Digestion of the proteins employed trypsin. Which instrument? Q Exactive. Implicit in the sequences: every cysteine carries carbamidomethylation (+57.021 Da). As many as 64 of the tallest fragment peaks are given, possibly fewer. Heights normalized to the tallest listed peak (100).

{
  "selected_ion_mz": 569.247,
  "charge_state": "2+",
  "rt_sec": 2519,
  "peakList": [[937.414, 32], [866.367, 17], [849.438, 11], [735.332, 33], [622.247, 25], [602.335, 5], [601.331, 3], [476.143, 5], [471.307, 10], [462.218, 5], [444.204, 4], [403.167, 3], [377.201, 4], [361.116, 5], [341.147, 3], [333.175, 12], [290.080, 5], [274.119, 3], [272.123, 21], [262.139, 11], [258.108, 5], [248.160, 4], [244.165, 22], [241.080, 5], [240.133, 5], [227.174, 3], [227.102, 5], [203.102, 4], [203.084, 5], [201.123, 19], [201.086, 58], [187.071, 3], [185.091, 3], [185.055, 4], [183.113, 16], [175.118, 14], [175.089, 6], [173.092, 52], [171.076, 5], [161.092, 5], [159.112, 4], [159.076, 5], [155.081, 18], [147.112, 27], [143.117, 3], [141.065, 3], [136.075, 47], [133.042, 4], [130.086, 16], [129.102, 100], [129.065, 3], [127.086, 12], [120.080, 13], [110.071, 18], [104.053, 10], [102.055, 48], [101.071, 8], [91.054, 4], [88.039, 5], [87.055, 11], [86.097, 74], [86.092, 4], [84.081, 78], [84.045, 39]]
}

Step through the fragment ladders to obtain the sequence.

Charge 2+ and m/z 569.247 put the neutral mass of the precursor at 1136.479 Da.

In the y series, reading runs from the C-terminus and begins at water plus a proton (19.018):
y1 147.112: +128.094 = K
y2 262.139: +115.027 = D
y3 333.175: +71.036 = A
y4 462.218: +129.043 = E
y5 622.247: +160.029 = C(+57.02)
y6 735.332: +113.085 = L/I
y7 866.367: +131.035 = M
y8 937.414: +71.047 = A
Between the last y ion and the whole peptide (MH+): 200.07 = a gap (could be A + E, in either order)

The b ions, taken from the N-terminus, build up from a proton (1.007):
b2 201.086: +200.079 = a gap (could be A + E, in either order)
b3 272.123: +71.037 = A
b4 403.167: +131.044 = M

So far the sequence reads <200.079>AMLCEADK, with masses in place of the unread parts. Any L could be I.

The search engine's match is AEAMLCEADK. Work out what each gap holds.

Gap 200.079 -> AE (200.080)
Whole peptide: calculated 1136.484 Da, measured 1136.479.

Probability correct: 90%
Annotation: 84.05 -> E-H2O immonium, 84.08 -> K-NH3 immonium, 86.10 -> L/I immonium, 88.04 -> D immonium, 102.06 -> E immonium, 104.05 -> M immonium, 129.10 -> y1-H2O+, 130.09 -> y1-NH3+, 133.04 -> C(cam) immonium, 147.11 -> y1+, 173.09 -> a2+, 201.09 -> b2+, 262.14 -> y2+, 272.12 -> b3+, 333.18 -> y3+, 361.12 -> int CEA, 403.17 -> b4+, 444.20 -> y4-H2O+, 462.22 -> y4+, 476.14 -> int CEAD, 622.25 -> y5+, 735.33 -> y6+, 866.37 -> y7+, 937.41 -> y8+